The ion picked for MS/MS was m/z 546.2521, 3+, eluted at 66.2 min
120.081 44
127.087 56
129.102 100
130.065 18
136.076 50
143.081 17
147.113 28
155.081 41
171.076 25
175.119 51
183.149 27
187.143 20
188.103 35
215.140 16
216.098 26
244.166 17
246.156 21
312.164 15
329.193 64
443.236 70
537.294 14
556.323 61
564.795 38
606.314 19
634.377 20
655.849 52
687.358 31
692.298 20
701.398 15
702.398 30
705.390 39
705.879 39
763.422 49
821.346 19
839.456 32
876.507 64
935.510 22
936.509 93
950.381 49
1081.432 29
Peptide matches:
1. KGNNYDEEMLNPGR (very strong)
Mods: none; Elemental formula: C67H105N21O25S; Residues whose order the peaks leave open: K1-D6, P12-G13
What each peak is:
- immonium Y, 136.076
- y1+, 175.119
- y3-NH3+, 312.164
- y3+, 329.193
- y4+, 443.236
- y5+, 556.323
- y6+, 687.358
- b6+, 692.298
- b7+, 821.346
- b8+, 950.381
- b9+, 1081.432

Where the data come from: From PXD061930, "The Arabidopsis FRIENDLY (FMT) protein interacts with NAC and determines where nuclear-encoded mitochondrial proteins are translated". The sample was sourced from Arabidopsis thaliana. Sample conditions: material: seedlings; time: 8 days growth, 6 h biotin labelling; medium: liquid medium; extract: streptavidin-purified biotinylated proteins, on-bead trypsin digest. Digestion was done with trypsin. Instrument | Q Exactive Plus.